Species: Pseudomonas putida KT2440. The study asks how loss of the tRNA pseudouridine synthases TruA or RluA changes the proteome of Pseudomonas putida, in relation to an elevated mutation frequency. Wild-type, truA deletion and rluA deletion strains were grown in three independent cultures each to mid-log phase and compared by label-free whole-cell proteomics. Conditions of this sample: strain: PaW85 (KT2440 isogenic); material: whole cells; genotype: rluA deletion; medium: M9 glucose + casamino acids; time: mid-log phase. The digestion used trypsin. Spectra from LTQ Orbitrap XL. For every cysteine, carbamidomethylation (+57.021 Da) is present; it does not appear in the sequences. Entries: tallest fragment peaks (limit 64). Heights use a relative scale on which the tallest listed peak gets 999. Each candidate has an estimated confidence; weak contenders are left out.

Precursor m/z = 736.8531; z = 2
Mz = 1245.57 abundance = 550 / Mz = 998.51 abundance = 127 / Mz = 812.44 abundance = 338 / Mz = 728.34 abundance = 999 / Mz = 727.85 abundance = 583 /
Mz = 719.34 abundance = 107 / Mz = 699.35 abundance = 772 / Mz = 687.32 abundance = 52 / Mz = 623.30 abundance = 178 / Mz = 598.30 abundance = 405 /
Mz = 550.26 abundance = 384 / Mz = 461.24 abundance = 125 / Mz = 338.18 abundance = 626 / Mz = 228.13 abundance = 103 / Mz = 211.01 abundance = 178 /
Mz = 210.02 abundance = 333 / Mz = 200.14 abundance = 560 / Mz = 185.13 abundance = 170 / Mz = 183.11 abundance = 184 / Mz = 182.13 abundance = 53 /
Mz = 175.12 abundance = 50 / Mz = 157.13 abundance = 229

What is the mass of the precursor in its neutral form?
Evaluating 2 × (m/z − 1.00728) gives 1471.692 Da.

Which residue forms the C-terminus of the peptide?
R, that is, arginine.

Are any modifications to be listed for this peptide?
No, none.

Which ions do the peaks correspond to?
175.12 [y1] | 461.24 [y4] | 598.30 [y5] | 699.35 [y6] | 812.44 [y7] | 998.51 [y8] | 1245.57 [y10] | 623.30 [y10++] | 228.13 [b2] | 200.14 [a2] | 727.85 [parent-H2O++] | 728.34 [parent-NH3++]

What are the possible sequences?
QVSCWITHTNAR (secure)

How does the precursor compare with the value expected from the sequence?
Theory gives m/z 736.8568; the error is then -5.0 ppm.